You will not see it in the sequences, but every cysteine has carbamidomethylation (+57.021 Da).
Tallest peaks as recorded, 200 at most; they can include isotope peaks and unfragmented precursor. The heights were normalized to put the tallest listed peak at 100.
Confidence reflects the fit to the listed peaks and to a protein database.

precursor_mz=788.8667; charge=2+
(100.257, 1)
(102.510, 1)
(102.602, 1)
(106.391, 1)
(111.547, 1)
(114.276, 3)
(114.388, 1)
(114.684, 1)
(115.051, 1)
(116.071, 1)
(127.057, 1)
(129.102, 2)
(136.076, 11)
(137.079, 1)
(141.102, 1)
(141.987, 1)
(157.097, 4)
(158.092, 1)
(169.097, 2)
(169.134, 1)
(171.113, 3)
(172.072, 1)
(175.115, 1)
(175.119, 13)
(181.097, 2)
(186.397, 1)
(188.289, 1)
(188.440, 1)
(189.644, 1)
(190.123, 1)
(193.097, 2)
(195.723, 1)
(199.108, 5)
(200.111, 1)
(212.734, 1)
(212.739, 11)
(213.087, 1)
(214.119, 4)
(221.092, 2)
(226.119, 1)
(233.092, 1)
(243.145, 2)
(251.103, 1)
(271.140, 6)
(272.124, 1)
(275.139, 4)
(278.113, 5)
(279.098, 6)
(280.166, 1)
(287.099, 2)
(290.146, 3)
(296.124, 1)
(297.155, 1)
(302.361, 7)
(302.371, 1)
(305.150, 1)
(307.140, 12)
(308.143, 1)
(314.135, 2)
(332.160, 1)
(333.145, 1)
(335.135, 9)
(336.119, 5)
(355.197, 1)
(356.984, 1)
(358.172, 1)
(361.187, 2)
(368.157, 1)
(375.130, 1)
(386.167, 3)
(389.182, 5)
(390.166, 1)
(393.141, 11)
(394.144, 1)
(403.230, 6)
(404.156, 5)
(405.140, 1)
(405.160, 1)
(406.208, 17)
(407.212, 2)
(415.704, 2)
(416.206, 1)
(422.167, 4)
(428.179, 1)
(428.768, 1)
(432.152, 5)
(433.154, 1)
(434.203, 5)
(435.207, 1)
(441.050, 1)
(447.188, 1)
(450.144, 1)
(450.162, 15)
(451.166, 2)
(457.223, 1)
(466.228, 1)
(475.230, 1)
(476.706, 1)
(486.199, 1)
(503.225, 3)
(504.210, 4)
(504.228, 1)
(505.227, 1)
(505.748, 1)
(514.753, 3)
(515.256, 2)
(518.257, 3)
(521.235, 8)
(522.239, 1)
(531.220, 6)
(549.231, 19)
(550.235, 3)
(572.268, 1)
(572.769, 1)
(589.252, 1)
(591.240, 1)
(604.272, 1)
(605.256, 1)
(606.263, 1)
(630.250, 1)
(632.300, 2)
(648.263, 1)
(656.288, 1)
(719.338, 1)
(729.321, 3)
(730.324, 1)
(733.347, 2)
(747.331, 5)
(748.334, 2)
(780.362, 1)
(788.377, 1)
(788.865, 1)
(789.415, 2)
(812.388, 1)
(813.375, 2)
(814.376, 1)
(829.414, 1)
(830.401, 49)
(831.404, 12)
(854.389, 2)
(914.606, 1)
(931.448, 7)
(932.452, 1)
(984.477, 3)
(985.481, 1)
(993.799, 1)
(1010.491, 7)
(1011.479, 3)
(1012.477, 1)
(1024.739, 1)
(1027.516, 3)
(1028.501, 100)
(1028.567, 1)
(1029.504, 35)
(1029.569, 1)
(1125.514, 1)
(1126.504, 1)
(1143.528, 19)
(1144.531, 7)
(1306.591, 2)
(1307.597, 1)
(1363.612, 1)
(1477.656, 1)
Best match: VGGGYDPTPTNDIDR
Confidence in the match: near certain, 99%
Other candidates: -
Chemical formula: C66H101N19O26
Mass error: +1.5 ppm
Bonds covered: 14 of 14
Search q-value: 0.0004
Observed mass: 1575.719 Da
Stretches of unproven order: none
Ions assigned:
ion	m/z
y1	175.119
y2	290.146
y3	403.230
y4	518.257
y5	632.300
y6	733.347
y7	830.401
y7(2+)	415.704
y8	931.448
y8(2+)	466.228
y9	1028.501
y9(2+)	514.753
y10	1143.528
y10(2+)	572.268
y11	1306.591
y12	1363.612
y14	1477.656
b2	157.097
b3	214.119
b4	271.140
b5	434.203
b6	549.231
b8	747.331
y1-17	158.092
y7-18	812.388
y7-17	813.375
y8-18(2+)	457.223
y9-18	1010.491
y9-17	1011.479
y9-18(2+)	505.748
y10-18	1125.514
y10-17	1126.504
b6-18	531.220
b8-18	729.321
a2	129.102
a4	243.145
a5	406.208
a6	521.235
a8	719.338
prec(2+)	788.865
internal GG	115.051
internal PT-28	171.113
internal GGG	172.072
internal PT-18	181.097
internal GY-28	193.097
internal PT	199.108
internal DP	213.087
internal GY	221.092
internal YD-28	251.103
internal GGY	278.113
internal YD	279.098
internal DPT-18	296.124
internal DPT	314.135
internal GGGY	335.135
internal GYD	336.119
internal GGYD	393.141
internal PTND	428.179
internal PTNDID	656.288
immonium Y	136.076
immonium Y isotope	137.079
internal PT isotope	200.111
internal GGYD isotope	394.144
a5 isotope	407.212
y7(2+) isotope	416.206
b5 isotope	435.207
y9(2+) isotope	515.256
a6 isotope	522.239
b6 isotope	550.235
y10(2+) isotope	572.769
b8-18 isotope	730.324
b8 isotope	748.334
y7-17 isotope	814.376
y7 isotope	831.404
y8 isotope	932.452
y9-17 isotope	1012.477
y9 isotope	1029.504
y10 isotope	1144.531
y11 isotope	1307.597

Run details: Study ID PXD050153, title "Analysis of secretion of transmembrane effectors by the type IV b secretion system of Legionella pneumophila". Sample from Legionella pneumophila. Protease for the digest: trypsin. The measurements used Q Exactive as the mass spectrometer and HCD for fragmentation.